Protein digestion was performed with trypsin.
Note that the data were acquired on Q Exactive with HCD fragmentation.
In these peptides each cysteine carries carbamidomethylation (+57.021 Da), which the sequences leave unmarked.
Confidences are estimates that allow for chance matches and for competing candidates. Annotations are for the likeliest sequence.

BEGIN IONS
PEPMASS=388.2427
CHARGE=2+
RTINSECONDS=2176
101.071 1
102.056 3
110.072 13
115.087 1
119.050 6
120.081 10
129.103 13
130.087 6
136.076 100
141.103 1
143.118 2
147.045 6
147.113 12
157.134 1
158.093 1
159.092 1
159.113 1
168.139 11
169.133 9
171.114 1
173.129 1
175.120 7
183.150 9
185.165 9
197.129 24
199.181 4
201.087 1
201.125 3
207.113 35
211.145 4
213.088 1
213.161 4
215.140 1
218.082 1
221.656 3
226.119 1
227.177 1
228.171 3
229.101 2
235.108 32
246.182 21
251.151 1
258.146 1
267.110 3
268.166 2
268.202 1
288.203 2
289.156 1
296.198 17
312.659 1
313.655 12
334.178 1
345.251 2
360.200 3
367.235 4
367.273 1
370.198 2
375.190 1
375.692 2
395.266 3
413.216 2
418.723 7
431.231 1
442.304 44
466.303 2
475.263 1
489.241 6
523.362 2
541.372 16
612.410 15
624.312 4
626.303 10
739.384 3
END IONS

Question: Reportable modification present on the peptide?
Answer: No reportable modification.

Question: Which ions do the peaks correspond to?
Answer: 147.113 = y1 +K, 246.182 = y2 +V, 345.251 = y3 +V, 442.304 = y4 +P, 221.656 = y4^2+, 541.372 = y5 +V, 612.410 = y6 +A, 235.108 = b2 +YA, 334.178 = b3 +V, 431.231 = b4 +P, 129.103 = y1-18, 130.087 = y1-17, 228.171 = y2-18, 413.216 = b4-18, 207.113 = a2, 143.118 = internal-AV-28, 169.133 = internal-VP-28, 171.114 = internal-AV, 197.129 = internal-VP, 268.166 = internal-AVP, 296.198 = internal-VPV, 367.235 = internal-AVPV, 395.266 = internal-VPVV, 136.076 = imm(Y)

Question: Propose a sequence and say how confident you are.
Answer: YAVPVVK
Confidence in the match: high, 99%
Close rivals: none found